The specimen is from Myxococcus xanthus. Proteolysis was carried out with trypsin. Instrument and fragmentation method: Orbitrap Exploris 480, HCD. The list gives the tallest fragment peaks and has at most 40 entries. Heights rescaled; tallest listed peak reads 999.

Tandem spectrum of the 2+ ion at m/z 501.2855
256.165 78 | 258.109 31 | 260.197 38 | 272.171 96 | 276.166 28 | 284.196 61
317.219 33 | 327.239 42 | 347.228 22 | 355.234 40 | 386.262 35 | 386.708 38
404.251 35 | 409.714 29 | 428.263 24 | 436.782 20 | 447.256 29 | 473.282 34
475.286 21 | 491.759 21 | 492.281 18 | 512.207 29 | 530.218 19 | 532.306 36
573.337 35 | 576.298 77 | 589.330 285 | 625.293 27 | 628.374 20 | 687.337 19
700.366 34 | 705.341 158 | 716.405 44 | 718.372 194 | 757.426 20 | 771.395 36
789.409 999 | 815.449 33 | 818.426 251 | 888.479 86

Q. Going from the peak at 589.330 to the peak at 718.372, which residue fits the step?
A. That is a gap of 129.042, so it matches glutamate (E) (residue mass 129.043).

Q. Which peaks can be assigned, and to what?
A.
- y2+, 260.20
- y3+, 347.23
- y4+, 404.25
- y5+, 475.29
- y6+, 532.31
- y7+, 589.33
- y8+, 718.37
- y9+, 789.41
- y10+, 888.48
- b3+, 284.20
- y8-H2O+, 700.37
- y9-H2O+, 771.40
- precursor-H2O++, 492.28
- int AEG, 258.11

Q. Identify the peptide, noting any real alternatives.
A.
#1 LVAEGGAGSIK: 0.99

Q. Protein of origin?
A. 3-methyl-2-oxobutanoate hydroxymethyltransferase (panB, Q1DAN9), residues 105 to 115.

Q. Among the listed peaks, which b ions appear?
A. b3.